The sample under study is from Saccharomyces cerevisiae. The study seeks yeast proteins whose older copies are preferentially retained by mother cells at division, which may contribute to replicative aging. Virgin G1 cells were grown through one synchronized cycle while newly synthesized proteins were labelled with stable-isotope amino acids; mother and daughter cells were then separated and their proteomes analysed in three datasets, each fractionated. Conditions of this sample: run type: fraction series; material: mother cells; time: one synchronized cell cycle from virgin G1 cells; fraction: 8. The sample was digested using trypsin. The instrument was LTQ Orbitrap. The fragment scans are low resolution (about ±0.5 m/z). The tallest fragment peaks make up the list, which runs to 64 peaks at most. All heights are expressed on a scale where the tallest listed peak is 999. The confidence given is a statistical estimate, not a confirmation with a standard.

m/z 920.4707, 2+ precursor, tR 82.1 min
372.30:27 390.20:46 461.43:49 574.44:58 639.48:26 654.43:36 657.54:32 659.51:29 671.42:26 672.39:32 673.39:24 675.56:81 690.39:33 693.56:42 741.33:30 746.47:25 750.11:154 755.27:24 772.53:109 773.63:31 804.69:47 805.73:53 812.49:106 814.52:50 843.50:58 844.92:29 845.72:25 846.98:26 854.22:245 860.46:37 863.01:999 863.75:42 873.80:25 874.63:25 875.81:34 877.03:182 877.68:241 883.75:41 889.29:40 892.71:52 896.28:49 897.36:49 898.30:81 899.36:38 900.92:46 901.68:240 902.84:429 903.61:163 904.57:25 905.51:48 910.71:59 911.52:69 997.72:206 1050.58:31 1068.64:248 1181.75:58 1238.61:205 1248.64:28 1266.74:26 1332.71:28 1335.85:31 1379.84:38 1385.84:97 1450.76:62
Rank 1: DPELFGLAANHTLASQR (prob. 99%)
Chemical formula: C80H126N24O26; Calculated mass: 1838.9275 Da; Explained intensity: 56%; Backbone bonds with an ion: 12 of 16; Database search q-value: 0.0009; Neutral mass: 1838.927 Da; Stretches of unproven order: F5-G6, A9-N10, S15-R17
Peak labels:
372.30 27 y(3)-H2O
390.20 46 y(3)
461.43 49 y(4)
574.44 58 unassigned
639.48 26 unassigned
654.43 36 unassigned
657.54 32 y(6)-H2O
659.51 29 b(6)
671.42 26 unassigned
672.39 32 unassigned
673.39 24 unassigned
675.56 81 y(6)
690.39 33 unassigned
693.56 42 y(13)^2+
741.33 30 unassigned
746.47 25 unassigned
750.11 154 y(14)^2+
755.27 24 unassigned
772.53 109 b(7)
773.63 31 b(7) M+1
804.69 47 unassigned
805.73 53 unassigned
812.49 106 y(7)
814.52 50 y(15)^2+
843.50 58 b(8)
844.92 29 unassigned
845.72 25 unassigned
846.98 26 unassigned
854.22 245 y(16)-H2O^2+
860.46 37 unassigned
863.01 999 y(16)^2+
863.75 42 unassigned
873.80 25 unassigned
874.63 25 unassigned
875.81 34 unassigned
877.03 182 unassigned
877.68 241 unassigned
883.75 41 unassigned
889.29 40 unassigned
892.71 52 unassigned
896.28 49 unassigned
897.36 49 unassigned
898.30 81 unassigned
899.36 38 unassigned
900.92 46 unassigned
901.68 240 unassigned
902.84 429 unassigned
903.61 163 unassigned
904.57 25 unassigned
905.51 48 unassigned
910.71 59 unassigned
911.52 69 precursor-H2O^2+
997.72 206 y(9)
1050.58 31 y(10)-H2O
1068.64 248 y(10)
1181.75 58 y(11)
1238.61 205 y(12) or a(12)
1248.64 28 b(12)-H2O
1266.74 26 b(12)
1332.71 28 unassigned
1335.85 31 unassigned
1379.84 38 b(13)
1385.84 97 y(13)
1450.76 62 b(14)